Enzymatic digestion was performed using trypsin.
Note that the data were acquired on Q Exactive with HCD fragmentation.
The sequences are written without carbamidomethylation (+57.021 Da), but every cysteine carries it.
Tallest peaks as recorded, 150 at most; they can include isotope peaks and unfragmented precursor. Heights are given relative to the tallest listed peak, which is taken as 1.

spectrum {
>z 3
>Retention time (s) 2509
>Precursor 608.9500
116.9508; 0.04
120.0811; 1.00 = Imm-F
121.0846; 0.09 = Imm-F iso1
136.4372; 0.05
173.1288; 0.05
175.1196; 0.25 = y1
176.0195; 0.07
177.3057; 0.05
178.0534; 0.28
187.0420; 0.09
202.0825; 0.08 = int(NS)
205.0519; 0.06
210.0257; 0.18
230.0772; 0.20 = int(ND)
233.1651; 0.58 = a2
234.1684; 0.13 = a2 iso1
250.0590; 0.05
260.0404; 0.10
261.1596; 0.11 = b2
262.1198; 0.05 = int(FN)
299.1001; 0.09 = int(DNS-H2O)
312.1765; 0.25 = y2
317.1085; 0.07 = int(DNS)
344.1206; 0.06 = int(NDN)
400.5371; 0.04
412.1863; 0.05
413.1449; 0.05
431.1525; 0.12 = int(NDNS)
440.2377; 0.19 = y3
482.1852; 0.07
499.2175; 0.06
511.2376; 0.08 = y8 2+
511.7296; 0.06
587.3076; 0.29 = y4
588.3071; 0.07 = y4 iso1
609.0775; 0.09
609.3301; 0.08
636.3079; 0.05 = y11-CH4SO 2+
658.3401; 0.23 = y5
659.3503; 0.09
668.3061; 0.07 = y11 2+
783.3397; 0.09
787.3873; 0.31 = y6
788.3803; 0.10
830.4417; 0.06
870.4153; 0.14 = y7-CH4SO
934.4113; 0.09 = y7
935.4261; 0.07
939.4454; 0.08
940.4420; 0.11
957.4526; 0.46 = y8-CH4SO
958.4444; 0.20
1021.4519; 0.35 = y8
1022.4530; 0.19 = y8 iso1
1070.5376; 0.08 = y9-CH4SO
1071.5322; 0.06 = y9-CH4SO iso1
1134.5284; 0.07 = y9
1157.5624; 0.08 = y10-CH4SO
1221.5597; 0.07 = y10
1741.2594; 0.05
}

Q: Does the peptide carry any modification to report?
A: Yes, this peptide carries oxidation on M9.

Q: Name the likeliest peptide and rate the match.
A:
1. IFNDNSLSM[+15.9949]EAFQHR 99%